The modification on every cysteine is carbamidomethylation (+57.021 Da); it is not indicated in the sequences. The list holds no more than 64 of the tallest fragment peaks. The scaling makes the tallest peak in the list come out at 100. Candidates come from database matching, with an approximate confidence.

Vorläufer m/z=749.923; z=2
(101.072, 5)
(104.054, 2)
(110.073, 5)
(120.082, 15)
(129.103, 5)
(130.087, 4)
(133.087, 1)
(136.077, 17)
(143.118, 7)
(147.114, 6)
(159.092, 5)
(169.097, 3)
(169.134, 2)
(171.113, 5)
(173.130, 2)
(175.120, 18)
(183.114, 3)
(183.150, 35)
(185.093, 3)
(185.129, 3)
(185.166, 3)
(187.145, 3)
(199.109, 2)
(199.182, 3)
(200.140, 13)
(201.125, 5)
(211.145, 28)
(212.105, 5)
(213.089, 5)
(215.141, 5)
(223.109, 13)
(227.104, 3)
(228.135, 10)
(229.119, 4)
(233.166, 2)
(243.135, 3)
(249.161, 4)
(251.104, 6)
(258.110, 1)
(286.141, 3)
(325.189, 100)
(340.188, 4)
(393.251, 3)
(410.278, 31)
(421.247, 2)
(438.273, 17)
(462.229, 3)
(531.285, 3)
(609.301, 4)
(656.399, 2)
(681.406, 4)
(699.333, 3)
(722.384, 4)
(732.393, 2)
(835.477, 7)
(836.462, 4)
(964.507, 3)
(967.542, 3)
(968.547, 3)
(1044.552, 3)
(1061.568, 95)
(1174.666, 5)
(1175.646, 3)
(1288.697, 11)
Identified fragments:
  175.120 y1
  462.229 y4
  609.301 y5
  722.384 y6
  835.477 y7
  964.507 y8
  1061.568 y9
  531.285 y9 2+
  1288.697 y11
  211.145 b2
  325.189 b3
  438.273 b4
  1044.552 y9-NH3
  421.247 b4-NH3
  183.150 a2
  410.278 a4
  199.109 PE-CO internal
  200.140 LN-CO internal
  215.141 EL-CO internal
  227.104 PE internal
  228.135 LN internal
  243.135 EL internal
  340.188 IPE internal
  120.082 imm. F
Likeliest peptide: PLNIPELLFATDR, probability 99%
Chemical formula: C69H111N17O20 | Share of listed intensity explained: 72% | Cleavages seen: 9 of 12 | Protein match: Sec1 family domain-containing protein 2 (SCFD2, Q8WU76) | Protein positions: 665-677 | Neutral mass: 1497.831 Da | Residues the ladder does not order: P1-L2, A10-D12

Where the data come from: organism=Homo sapiens. Conditions of this sample: method: Q Exactive, LC-MS/MS. Digestion of the proteins employed trypsin. Dissociation method: HCD.